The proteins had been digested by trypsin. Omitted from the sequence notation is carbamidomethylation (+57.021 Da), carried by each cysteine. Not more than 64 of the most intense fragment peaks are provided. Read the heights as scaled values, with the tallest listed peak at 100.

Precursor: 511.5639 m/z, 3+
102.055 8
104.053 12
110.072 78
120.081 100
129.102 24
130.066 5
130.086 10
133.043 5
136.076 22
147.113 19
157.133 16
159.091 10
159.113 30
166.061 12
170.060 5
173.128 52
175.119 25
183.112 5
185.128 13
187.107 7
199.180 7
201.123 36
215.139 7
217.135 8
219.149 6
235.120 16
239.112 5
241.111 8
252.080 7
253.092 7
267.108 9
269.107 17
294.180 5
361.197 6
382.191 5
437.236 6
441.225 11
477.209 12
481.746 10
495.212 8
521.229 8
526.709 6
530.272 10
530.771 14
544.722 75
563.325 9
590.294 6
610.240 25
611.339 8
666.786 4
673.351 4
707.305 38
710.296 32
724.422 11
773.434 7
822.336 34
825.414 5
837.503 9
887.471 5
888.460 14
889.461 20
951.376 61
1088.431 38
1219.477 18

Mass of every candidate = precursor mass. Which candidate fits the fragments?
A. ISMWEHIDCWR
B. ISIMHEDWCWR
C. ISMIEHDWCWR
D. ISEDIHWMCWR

B
Number of matched b and y ions: 6 for A, 13 for B, 10 for C and 6 for D.

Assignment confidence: very high, 99%
Matched peaks: 175.119 = y1; 361.197 = y2; 521.229 = y3; 707.305 = y4; 822.336 = y5; 951.376 = y6; 1088.431 = y7; 544.722 = y7 2+; 1219.477 = y8; 610.240 = y8 2+; 666.786 = y9 2+; 710.296 = y10 2+; 201.123 = b2; 183.112 = b2-H2O; 173.128 = a2; 239.112 = int HE-CO; 241.111 = int MH-CO; 267.108 = int HE; 269.107 = int MH; 382.191 = int IMH; 102.055 = immonium E; 104.053 = immonium M; 110.072 = immonium H; 133.043 = immonium C(cam); 159.091 = immonium W